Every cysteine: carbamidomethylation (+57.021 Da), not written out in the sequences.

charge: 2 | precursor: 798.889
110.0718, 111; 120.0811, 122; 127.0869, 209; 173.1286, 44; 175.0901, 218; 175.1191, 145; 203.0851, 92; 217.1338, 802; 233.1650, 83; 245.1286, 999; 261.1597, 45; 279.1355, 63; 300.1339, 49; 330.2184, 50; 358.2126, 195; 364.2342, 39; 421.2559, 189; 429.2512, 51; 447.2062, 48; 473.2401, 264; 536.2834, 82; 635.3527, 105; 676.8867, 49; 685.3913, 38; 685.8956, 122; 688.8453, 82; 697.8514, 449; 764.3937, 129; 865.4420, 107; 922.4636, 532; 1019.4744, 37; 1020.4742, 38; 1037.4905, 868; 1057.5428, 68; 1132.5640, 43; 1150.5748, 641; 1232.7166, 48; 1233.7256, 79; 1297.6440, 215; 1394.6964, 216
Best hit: AMPFIDGTEVDFVR (very high)
Calculated monoisotopic mass: 1595.7654 Da; Matched intensity: 87%; Residues the ladder does not order: A1-M2, F12-V13
Assigned peaks:
internal-PF: 245.13
y9: 1037.49
internal-PF-CO: 217.13
y10: 1150.57
y8: 922.46
y12 2+: 697.85
internal-PFID: 473.24
a2: 175.09
y12: 1394.70
y11: 1297.64
internal-PFI: 358.21
y3: 421.26
y1: 175.12
y6: 764.39
Imm-F: 120.08
y7: 865.44
y5: 635.35
b2: 203.09
internal-FI-CO: 233.17
y4: 536.28
y12-H2O 2+: 688.85
b4: 447.21
internal-FI: 261.16
y10-H2O: 1132.56
y9-H2O isotope: 1020.47
y9-H2O: 1019.47

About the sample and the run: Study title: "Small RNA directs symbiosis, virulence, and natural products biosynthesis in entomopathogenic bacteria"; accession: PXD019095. Material from Photorhabdus laumondii was analysed. Protein cleavage by trypsin. Instrument = Q Exactive.